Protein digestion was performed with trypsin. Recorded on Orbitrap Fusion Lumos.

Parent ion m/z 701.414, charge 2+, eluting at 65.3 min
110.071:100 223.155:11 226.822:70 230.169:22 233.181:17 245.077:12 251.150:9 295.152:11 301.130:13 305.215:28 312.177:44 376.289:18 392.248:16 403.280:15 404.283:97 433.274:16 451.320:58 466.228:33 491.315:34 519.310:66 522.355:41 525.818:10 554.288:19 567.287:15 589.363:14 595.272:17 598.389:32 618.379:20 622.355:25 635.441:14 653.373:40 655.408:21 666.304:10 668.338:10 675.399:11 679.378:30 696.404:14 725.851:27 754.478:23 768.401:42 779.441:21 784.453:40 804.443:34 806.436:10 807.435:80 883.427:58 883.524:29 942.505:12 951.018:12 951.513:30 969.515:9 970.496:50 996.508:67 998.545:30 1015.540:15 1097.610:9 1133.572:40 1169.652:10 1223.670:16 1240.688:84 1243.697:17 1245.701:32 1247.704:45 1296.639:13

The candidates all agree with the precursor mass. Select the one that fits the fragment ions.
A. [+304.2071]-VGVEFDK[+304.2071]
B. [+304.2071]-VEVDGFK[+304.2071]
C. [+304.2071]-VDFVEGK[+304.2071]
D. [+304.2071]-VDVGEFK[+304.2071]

Chosen: D ([+304.2071]-VDVGEFK[+304.2071]). The number of matched b and y ions is 4 for A, 7 for B, 6 for C and 11 for D.

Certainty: 0.99
Ion assignments: cleaved tag = 305.215, a1 = 376.289, b1 = 404.283, y1 = 451.320, a2 = 491.315, b2 = 519.310, y2 = 598.389, b3 = 618.379, b4 = 675.399, y4 = 784.453, b5 = 804.443, y5 = 883.524, b6 = 951.513, y6 = 998.545